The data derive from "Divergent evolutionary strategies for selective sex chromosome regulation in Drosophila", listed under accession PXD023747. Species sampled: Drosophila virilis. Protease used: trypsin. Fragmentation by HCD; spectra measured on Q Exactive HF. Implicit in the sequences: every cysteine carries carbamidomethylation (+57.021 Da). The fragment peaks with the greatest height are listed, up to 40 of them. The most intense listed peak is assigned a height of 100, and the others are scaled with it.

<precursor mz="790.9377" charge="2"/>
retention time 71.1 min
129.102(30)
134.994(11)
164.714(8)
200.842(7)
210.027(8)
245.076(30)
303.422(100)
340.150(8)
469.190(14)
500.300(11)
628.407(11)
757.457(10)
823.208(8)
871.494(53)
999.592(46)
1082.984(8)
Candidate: (pyro)-QLDELKNELLNLR
P(correct): 99%
PTMs: cyclisation to pyroglutamate on the N-terminus
Precursor mass error: +2.5 ppm
Backbone bonds with an ion: 6 of 12
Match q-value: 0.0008
Protein's organism: Drosophila virilis
Neutral mass: 1579.861 Da
Order not fixed by the main ion series: Q1-D3, L9-R13
Peak annotations:
129.102(30) = ?
134.994(11) = ?
164.714(8) = ?
200.842(7) = ?
210.027(8) = ?
245.076(30) = internal-DE
303.422(100) = ?
340.150(8) = b3
469.190(14) = b4
500.300(11) = y8(2+)
628.407(11) = y5
757.457(10) = y6
823.208(8) = ?
871.494(53) = y7
999.592(46) = y8
1082.984(8) = ?